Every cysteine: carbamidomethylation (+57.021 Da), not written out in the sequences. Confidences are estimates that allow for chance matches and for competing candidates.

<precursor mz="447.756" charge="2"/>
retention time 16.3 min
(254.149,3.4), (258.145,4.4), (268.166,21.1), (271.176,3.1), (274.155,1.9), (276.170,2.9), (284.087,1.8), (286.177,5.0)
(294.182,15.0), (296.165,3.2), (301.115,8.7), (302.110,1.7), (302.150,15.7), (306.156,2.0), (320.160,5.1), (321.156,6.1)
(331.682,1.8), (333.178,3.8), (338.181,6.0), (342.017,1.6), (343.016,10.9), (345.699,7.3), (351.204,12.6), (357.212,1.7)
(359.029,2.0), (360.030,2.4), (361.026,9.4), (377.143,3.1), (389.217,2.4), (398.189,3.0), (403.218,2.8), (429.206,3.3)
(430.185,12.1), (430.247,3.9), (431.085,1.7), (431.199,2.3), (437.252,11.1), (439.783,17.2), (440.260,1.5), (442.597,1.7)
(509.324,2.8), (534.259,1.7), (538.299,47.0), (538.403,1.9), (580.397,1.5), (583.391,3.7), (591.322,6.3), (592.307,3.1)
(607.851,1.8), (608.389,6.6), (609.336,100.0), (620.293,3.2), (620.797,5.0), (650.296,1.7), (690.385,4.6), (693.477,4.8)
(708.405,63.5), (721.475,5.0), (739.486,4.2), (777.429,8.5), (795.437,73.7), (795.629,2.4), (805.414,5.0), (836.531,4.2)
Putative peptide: VSVATVYR
How sure: confident
Lower-ranked matches: none
Formula: C40H67N11O12 | Backbone bonds with an ion: 6 of 7 | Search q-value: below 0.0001 | Source protein: Ferric uptake regulation protein (MXAN_3702, Q1D635) | Species: Myxococcus xanthus
Peaks accounted for: 338.181 (y2); 437.252 (y3); 538.299 (y4); 609.336 (y5); 708.405 (y6); 795.437 (y7); 286.177 (b3); 357.212 (b4); 321.156 (y2-NH3); 591.322 (y5-H2O); 592.307 (y5-NH3); 296.165 (y5-H2O 2+); 345.699 (y6-H2O 2+); 777.429 (y7-H2O); 389.217 (y7-H2O 2+); 268.166 (b3-H2O); 258.145 (int SVA)

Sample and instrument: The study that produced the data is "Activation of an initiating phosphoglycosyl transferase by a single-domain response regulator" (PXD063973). The biological source of the sample is Myxococcus xanthus DK 1622. Recorded for this sample: strain: DK1622 background; material: cells. Protein digestion was performed with trypsin. These are HCD spectra acquired on Orbitrap Exploris 480.